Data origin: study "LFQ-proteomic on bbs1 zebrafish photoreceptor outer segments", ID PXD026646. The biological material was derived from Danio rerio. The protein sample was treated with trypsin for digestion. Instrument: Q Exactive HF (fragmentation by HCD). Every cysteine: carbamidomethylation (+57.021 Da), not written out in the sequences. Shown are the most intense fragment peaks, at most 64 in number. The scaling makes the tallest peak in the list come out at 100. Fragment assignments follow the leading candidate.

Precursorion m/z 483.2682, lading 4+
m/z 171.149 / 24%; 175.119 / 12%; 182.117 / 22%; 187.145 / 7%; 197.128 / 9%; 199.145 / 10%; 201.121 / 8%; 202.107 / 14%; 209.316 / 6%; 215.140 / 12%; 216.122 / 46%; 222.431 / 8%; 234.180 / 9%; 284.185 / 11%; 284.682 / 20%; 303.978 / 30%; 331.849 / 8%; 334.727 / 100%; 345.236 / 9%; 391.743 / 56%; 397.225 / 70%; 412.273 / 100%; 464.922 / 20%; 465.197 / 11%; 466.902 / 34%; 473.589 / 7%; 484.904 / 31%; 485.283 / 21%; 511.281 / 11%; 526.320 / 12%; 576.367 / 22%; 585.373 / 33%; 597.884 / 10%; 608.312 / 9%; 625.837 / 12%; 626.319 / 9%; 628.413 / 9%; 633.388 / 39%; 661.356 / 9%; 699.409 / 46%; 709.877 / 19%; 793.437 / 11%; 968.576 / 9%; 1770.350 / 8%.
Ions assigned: [(397.225, "y6^2"), (171.149, "a2"), (709.877, "y12^2"), (175.119, "y1"), (625.837, "y10^2"), (793.437, "y6"), (511.281, "y8^2"), (199.145, "b2"), (661.356, "y11^2"), (473.589, "y12^3")]
Candidate peptides:
1. VVEIAPATQLDPHLRDR - 0.90
PTMs: none
Formula: C84H140N26O26
Theoretical neutral mass: 1929.0432 Da
Share of listed intensity explained: 19%
Cleavages seen: 7 of 16
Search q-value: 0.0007
Protein match: Pyruvate carboxylase (pcxa, A0A0R4IFJ4)
Position in protein: 276-292
Species: Danio rerio
Order not shown by the fragments: E3-A5, T8-Q9, L10-D11, P12-D16